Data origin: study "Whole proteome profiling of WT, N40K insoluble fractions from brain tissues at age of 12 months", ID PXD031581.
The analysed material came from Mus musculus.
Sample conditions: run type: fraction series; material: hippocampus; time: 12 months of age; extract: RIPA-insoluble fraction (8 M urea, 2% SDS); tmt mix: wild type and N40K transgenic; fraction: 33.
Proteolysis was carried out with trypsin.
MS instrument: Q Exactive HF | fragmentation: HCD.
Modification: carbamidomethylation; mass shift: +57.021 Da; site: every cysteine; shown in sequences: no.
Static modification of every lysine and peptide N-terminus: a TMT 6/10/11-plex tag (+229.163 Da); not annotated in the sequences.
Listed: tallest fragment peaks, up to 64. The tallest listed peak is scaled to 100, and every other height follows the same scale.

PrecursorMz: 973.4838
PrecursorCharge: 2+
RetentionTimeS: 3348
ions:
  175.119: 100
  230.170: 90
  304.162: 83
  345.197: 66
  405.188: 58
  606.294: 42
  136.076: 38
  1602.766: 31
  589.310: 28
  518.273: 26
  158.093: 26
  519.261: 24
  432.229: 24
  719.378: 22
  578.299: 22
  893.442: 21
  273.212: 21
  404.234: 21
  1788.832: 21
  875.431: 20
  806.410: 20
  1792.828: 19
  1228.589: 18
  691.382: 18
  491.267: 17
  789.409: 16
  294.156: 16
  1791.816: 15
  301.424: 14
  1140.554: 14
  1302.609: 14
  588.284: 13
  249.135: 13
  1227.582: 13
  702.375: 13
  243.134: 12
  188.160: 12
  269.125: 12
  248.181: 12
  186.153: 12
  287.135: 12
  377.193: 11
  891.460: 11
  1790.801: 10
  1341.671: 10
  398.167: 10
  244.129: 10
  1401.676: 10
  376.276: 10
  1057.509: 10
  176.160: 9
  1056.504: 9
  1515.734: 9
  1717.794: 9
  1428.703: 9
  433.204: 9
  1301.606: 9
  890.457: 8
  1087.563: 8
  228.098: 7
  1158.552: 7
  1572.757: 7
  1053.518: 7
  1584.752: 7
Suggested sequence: DSSSLSSYTSGVLEER - 99%
Mods: only the fixed ones; Chemical formula: C78[13C]4H133N20[15N]O33; Monoisotopic mass: 1944.9479 Da; Precursor mass error: +2.6 ppm; Share of listed intensity explained: 64%; Bond coverage: 14 of 15; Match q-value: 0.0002; Taxon: Mus musculus; Observed mass: 1944.953 Da
Identified fragments: 175.119 (y1); 230.170 (tag ion); 304.162 (y2); 345.197 (b1); 606.294 (b4); 136.076 (Y immonium); 158.093 (y1-NH3); 519.261 (b3); 432.229 (b2); 719.378 (b5); 578.299 (a4); 893.442 (b7); 404.234 (a2); 875.431 (b7-H2O); 806.410 (b6); 1228.589 (y11 isotope); 691.382 (a5); 491.267 (a3); 789.409 (y7); 1140.554 (y10); 588.284 (b4-H2O); 1227.582 (y11); 702.375 (y6); 243.134 (LE internal); 287.135 (y2-NH3); 244.129 (SGV internal); 1057.509 (b8 isotope); 1056.504 (b8); 433.204 (y3); 1301.606 (b11); 890.457 (y8); 1053.518 (y9); 1584.752 (y15-NH3)